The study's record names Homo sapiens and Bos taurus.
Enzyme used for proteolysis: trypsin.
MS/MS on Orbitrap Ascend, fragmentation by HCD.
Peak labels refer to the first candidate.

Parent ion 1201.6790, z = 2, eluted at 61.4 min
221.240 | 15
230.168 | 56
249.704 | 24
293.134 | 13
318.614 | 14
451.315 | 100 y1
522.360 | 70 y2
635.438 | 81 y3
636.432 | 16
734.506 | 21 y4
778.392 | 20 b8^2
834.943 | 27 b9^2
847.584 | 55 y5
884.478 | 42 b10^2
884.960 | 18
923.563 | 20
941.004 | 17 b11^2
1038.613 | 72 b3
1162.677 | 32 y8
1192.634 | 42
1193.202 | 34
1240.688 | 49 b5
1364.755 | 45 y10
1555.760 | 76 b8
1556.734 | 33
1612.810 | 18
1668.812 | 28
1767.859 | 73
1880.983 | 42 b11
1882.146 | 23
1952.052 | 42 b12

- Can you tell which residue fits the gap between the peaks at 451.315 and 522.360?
  The gap is 71.045, which matches alanine (A), residue mass 71.037.

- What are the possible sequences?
  [TMTpro]-WK[TMTpro]DSDEADLVLAK[TMTpro] - very strong

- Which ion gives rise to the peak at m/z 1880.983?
  It is b11 at m/z 1880.983: the first 11 residues (WKDSDEADLVL), charge 1+.

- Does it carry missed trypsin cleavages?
  1, C-terminal to K2.

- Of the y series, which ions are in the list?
  y1, y2, y3, y4, y5, y8 and y10.

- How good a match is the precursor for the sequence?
  The computed m/z is 1201.6910; the error is therefore -10.0 ppm.